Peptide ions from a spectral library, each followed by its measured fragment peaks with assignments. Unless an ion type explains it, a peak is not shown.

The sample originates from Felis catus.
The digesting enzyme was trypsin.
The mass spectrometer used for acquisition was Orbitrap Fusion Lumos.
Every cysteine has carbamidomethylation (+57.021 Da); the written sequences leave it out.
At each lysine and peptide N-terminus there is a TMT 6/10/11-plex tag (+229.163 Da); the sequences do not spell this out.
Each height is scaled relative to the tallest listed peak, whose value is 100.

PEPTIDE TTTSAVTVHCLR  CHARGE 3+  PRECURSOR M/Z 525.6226
110.071:27 immonium H
175.119:11 y1
230.170:14 intact tag
237.134:4 VH internal
288.203:5 y2
293.150:44 y4 2+
298.096:7 HC internal
331.217:5 b1
342.684:10 y5 2+
393.208:11 y6 2+
432.265:9 b2
437.249:6 VTVH internal
448.234:35 y3
498.213:4 TVHC internal
515.302:6 b3-H2O
533.313:13 b3
568.267:8 y4-NH3
585.293:83 y4
592.350:5 a4
602.334:27 b4-H2O
620.345:56 b4
663.387:16 a5
673.371:16 b5-H2O
684.360:39 y5
691.382:100 b5
762.455:4 a6
768.378:4 y6-NH3
785.408:82 y6
790.450:27 b6
873.487:21 b7-H2O
884.476:17 y7
891.497:17 b7
955.510:4 y8
1042.545:5 y9
Conf.: near certain, 99%

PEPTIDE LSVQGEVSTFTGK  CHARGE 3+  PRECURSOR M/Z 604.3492
101.071:4 immonium Q
102.055:8 immonium E
120.080:22 immonium F
187.071:12 GE internal
187.107:3 SV internal
221.128:8 TF-CO internal
230.170:24 intact tag
249.123:8 TF internal
343.254:11 b1
376.276:36 y1
382.729:4 y5-H2O 2+
430.287:8 b2
433.297:56 y2
529.355:23 b3
534.345:66 y3
657.413:34 b4
663.404:9 y4-H2O
681.412:28 y4
714.434:30 b5
782.460:10 y5
815.477:12 a6
843.476:100 b6
869.492:15 y6
914.550:4 a7
942.545:19 b7
1011.568:8 b8-H2O
1029.570:7 b8
1112.612:14 b9-H2O
1130.622:3 b9
Conf.: near certain, 99%